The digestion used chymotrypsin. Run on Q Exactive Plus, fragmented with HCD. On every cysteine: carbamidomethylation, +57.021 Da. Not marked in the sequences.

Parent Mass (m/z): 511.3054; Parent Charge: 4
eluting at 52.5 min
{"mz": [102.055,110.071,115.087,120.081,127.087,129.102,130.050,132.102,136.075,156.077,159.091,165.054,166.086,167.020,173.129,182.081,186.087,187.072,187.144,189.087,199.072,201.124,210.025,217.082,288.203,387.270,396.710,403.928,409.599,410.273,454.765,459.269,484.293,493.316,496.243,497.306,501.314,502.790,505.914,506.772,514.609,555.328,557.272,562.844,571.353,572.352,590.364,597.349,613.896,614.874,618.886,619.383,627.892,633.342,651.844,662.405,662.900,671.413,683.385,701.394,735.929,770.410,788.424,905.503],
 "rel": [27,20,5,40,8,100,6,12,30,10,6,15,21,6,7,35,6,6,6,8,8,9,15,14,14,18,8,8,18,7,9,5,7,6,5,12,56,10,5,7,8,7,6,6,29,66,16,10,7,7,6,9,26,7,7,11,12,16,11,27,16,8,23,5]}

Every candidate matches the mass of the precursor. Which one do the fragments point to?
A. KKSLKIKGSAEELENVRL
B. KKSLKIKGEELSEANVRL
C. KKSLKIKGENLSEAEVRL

B; KKSLKIKGEELSEANVRL.

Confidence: almost certain
Identified fragments: {"132.102": "y1", "288.203": "y2", "387.270": "y3", "501.314": "y4", "572.352": "y5", "701.394": "y6", "788.424": "y7", "129.102": "b2++", "571.353": "b10++", "627.892": "b11++", "671.413": "b12++", "735.929": "b13++", "484.293": "y4-NH3", "555.328": "y5-NH3", "683.385": "y6-H2O", "770.410": "y7-H2O", "506.772": "y9-H2O++", "618.886": "b11-H2O++", "619.383": "b11-NH3++", "662.405": "b12-H2O++", "662.900": "b12-NH3++", "173.129": "int SL-CO", "186.087": "int AN", "187.072": "int GE", "189.087": "int SE-CO", "199.072": "int SE-H2O", "201.124": "int SL", "217.082": "int SE", "102.055": "imm E"}